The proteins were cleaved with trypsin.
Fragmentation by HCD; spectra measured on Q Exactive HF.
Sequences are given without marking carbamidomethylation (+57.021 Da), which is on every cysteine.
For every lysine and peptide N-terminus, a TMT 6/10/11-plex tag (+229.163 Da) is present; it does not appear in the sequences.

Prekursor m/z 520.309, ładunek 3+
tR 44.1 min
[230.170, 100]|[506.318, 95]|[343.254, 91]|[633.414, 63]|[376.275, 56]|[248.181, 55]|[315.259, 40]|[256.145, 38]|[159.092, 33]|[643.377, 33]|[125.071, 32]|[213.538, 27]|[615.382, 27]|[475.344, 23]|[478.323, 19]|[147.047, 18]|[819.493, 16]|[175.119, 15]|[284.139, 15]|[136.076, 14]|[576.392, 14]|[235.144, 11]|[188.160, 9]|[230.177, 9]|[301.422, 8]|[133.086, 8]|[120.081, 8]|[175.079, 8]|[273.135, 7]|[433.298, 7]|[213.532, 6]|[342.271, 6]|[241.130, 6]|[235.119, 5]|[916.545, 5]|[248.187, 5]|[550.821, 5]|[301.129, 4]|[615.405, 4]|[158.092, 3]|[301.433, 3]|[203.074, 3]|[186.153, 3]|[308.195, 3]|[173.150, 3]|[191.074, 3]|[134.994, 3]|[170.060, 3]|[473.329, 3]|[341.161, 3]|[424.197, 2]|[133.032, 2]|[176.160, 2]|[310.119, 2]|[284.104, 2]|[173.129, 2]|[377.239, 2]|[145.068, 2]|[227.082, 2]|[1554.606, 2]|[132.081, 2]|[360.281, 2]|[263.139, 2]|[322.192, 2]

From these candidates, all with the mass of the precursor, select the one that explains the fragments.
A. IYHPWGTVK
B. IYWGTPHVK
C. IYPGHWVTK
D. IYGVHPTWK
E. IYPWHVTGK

Chosen: A (IYHPWGTVK).

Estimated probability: 0.99
Fragment assignments: cleaved tag at 230.170, b2 at 506.318, b1 at 343.254, y4 at 633.414, y1 at 376.275, a1 at 315.259, int(PW-CO) at 256.145, Imm-W at 159.092, b3 at 643.377, a3 at 615.382, y2 at 475.344, a2 at 478.323, y5 at 819.493, int(PW) at 284.139, Imm-Y at 136.076, y3 at 576.392, int(YH-CO) at 273.135, int(HP) at 235.119, y6 at 916.545, int(YH) at 301.129, y4-H2O at 615.405, int(PWG) at 341.161, b3 2+ at 322.192